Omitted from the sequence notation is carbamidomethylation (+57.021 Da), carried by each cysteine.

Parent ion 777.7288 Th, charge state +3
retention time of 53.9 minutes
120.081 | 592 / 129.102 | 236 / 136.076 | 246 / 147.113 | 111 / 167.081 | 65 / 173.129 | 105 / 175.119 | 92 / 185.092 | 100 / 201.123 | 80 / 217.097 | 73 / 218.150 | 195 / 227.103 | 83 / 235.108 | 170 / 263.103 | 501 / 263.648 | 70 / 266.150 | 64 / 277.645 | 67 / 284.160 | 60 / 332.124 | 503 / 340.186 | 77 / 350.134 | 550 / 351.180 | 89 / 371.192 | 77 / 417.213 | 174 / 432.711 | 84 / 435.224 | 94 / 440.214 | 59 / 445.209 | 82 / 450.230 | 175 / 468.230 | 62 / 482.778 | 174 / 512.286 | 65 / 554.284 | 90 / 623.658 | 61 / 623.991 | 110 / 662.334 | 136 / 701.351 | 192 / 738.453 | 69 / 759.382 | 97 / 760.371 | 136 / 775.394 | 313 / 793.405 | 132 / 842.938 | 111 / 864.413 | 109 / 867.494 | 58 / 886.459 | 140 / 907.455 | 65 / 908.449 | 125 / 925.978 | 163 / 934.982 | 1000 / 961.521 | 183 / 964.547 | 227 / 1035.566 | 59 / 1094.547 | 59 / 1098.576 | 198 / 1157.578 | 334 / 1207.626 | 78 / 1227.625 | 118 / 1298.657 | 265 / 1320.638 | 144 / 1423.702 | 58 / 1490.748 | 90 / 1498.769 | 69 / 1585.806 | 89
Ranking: {"FDSLPSVSSIAEHSVLSEVEAK": "99%"}
Modified residues: none
Matched intensity: 58%
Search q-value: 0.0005
Protein: Cardiomyopathy-associated protein 5 (CMYA5, Q8N3K9)
Precursor neutral mass: 2330.165 Da
Order not shown by the fragments: F1-D2, S9-I10, S14-L16, S17-E20
Ions assigned: 934.982 is y18 2+; 120.081 is F immonium; 350.134 is b3; 332.124 is b3-H2O; 263.103 is b2; 1298.657 is y12; 129.102 is y1-H2O; 1098.576 is y10; 218.150 is y2; 961.521 is y9; 235.108 is a2; 925.978 is y18-H2O 2+; 886.459 is y17 2+; 662.334 is y6; 793.405 is y15 2+; 1227.625 is y11; 147.113 is y1; 842.938 is y16 2+; 185.092 is int PS; 1585.806 is y15; 445.209 is b4-H2O; 201.123 is y2-NH3; 371.192 is int PSVS; 1498.769 is y14; 167.081 is int PS-H2O; 266.150 is int PSV-H2O; 284.160 is int PSV

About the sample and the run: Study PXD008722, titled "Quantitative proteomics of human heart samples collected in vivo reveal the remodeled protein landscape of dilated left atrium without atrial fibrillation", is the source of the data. The biological source of the sample is Homo sapiens. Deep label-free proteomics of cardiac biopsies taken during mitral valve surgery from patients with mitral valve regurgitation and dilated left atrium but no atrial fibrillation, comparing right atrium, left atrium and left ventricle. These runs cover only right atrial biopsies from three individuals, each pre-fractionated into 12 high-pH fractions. Sample details: material: right atrium biopsy; clinical group: mitral valve regurgitation; fraction: 7. Digestion of the proteins employed trypsin. Spectra were recorded on Q Exactive using HCD fragmentation.